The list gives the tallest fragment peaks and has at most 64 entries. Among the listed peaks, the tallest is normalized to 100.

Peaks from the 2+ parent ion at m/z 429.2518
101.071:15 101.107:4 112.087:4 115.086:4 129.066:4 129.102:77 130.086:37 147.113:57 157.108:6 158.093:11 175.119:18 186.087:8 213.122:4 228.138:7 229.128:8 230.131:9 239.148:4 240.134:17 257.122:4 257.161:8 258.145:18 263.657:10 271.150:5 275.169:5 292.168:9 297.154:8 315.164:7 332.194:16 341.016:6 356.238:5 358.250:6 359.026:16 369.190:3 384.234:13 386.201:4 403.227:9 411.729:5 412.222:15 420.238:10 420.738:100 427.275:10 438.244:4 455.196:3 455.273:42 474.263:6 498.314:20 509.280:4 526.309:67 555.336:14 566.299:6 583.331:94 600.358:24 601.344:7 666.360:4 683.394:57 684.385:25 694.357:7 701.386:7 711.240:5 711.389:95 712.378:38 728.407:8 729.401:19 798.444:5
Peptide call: RNLAAGQK (high)
Modified residues: none | Elemental formula: C35H64N14O11 | Mass error: +1.3 ppm | Intensity explained: 77% | Protein: methylmalonyl-CoA mutase (Amuc_1983, B2UNS8) | Residues: 95-102 | Taxon: Akkermansia muciniphila | Measured neutral mass: 856.489 Da
Peak labels:
101.071  imm. Q
101.107  imm. K
112.087  imm. R-NH3
129.066  internal AG
129.102  y1-H2O
130.086  y1-NH3
147.113  y1
158.093  internal GQ-CO
186.087  internal GQ
228.138  b4++
229.128  y5-NH3++
257.122  internal AGQ
257.161  y2-H2O
258.145  y2-NH3
263.657  b5++
271.150  b2
275.169  y2
292.168  b6++
315.164  y3-NH3
332.194  y3
356.238  a3
384.234  b3
386.201  y4-NH3
403.227  y4
420.238  p-H2O++
420.738  p-NH3++
427.275  a4
438.244  b4-NH3
455.273  b4
474.263  y5
498.314  a5
509.280  b5-NH3
526.309  b5
555.336  a6
566.299  b6-NH3
583.331  b6
683.394  a7
694.357  b7-NH3
701.386  y7
711.389  b7

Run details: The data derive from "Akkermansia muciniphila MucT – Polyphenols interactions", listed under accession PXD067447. The biological source of the sample is Akkermansia muciniphila ATCC BAA-835. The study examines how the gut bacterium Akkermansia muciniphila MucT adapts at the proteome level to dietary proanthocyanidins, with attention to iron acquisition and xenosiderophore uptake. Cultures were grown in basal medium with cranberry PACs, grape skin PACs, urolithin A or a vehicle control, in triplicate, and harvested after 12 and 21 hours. Conditions of this sample: strain: MucT (ATCC BAA-835); material: cells; medium: basal medium; treatment: vehicle control; time: 21 h. The digestion used trypsin. Instrument used: Orbitrap Exploris 480. Fragmentation used: HCD.